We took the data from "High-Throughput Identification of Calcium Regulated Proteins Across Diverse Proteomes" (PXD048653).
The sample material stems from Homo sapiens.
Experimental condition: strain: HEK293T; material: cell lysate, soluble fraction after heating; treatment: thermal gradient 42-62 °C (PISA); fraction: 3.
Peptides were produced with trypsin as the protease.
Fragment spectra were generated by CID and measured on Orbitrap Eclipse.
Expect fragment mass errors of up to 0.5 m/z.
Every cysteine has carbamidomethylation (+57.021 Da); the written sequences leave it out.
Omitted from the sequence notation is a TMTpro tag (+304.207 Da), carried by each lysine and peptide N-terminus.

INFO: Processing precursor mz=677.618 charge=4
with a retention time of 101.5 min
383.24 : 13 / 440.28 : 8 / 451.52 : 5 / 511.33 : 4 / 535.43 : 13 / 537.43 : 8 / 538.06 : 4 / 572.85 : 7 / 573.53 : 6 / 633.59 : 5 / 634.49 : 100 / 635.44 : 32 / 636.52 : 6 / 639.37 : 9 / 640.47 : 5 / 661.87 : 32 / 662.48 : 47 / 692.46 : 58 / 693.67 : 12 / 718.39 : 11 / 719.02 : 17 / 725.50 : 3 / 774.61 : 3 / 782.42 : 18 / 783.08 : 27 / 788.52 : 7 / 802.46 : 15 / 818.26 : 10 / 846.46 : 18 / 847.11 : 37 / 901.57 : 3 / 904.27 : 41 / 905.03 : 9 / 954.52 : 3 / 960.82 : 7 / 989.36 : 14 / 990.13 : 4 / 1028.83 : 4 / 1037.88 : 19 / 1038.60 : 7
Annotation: b2 or y9++ 535.43, b8++ 537.43, b3 634.49, b3 isotope 635.44, y11++ 661.87, y19+++ 692.46, y12++ 718.39, y13++ 782.42, b5 788.52, y14++ 818.26, y15++ 846.46, b6 901.57, y16++ 904.27, y8 954.52, y18++ 989.36, y19++ 1037.88
Best match: MVVPGLDGAQIPRDPSQQELPR [near certain, 99%]
Modified residues: only the fixed ones
Molecular formula: C111[13C]7H196N32[15N]2O36S
Monoisotopic mass: 2706.4448 Da
Share of listed intensity explained: 60%
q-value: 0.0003
Protein match: Fatty acid synthase (FASN, P49327)
Protein positions: 1159-1180
Precursor neutral mass: 2706.443 Da
Stretches of unproven order: M1-V3, P12-D14, P15-R22